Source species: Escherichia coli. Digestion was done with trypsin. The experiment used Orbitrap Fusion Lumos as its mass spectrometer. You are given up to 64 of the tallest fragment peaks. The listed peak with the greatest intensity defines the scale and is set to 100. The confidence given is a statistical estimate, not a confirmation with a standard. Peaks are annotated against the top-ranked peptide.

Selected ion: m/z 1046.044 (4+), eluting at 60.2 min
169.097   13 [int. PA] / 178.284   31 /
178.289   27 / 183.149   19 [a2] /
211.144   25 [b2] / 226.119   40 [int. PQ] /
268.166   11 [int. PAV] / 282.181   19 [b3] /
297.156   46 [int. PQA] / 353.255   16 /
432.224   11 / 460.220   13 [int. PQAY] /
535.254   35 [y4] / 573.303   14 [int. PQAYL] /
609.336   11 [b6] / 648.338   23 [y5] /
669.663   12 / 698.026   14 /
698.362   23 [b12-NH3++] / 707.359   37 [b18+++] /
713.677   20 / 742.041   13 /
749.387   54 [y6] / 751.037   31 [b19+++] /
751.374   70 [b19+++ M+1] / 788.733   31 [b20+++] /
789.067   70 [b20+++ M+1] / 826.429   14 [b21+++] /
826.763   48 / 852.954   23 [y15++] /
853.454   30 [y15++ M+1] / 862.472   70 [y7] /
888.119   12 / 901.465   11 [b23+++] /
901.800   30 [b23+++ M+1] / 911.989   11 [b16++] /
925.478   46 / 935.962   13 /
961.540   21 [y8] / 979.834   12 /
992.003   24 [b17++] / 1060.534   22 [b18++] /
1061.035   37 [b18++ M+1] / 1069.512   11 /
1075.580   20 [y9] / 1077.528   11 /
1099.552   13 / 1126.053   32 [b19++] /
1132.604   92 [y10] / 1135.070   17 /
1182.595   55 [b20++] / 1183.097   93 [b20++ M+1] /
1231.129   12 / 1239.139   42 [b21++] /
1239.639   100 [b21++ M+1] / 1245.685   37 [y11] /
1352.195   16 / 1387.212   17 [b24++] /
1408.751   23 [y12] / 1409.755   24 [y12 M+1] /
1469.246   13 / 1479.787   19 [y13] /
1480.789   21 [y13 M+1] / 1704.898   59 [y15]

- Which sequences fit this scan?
  LPAVNNIYELREPIAEC[Carbamidomethyl]HMLLPQAYLGNVITLC[Carbamidomethyl]VEK, 0.99

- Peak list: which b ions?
  b2, b3, b6, b16, b17, b18, b19, b20, b21, b23 and b24.

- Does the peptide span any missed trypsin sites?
  Number missed: 1, directly after R11.

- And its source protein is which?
  Elongation factor 4 (lepA, P60787), residues 390 to 425.